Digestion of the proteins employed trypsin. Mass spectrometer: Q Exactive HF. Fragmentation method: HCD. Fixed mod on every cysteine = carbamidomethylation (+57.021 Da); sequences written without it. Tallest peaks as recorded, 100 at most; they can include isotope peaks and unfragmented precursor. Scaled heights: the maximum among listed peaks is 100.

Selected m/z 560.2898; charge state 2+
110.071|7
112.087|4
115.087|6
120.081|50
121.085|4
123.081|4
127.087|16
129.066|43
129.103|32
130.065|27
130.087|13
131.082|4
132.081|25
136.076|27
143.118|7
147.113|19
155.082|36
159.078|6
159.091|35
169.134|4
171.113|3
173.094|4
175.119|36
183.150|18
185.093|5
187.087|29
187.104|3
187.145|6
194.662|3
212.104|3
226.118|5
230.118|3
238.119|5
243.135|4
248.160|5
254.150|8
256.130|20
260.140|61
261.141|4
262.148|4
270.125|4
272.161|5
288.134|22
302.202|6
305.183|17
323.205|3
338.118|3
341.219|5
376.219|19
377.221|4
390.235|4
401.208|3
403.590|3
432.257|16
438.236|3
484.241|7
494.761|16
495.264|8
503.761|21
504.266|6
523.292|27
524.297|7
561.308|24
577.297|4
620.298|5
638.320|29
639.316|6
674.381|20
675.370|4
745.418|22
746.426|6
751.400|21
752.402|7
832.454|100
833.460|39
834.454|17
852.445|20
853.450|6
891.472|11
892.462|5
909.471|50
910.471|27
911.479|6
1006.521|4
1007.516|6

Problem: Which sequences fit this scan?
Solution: TWSALEVASR
Conf.: highly likely

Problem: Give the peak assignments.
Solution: 175.119 y1, 262.148 y2, 432.257 y4, 674.381 y6, 745.418 y7, 832.454 y8, 288.134 b2, 270.125 b2-H2O, 260.140 a2, 254.150 internal SAL-H2O, 272.161 internal SAL, 112.087 Imm-R-NH3, 159.091 Imm-W, 261.141 a2 iso1, 746.426 y7 iso1, 833.460 y8 iso1
Further peaks fit a co-eluting peptide: LPGTIDFAGTK (2+, m/z 560.31): 147.113 y1, 248.160 y2, 305.183 y3, 376.219 y4, 751.400 y7, 852.445 y8, 909.471 y9, 1006.521 y10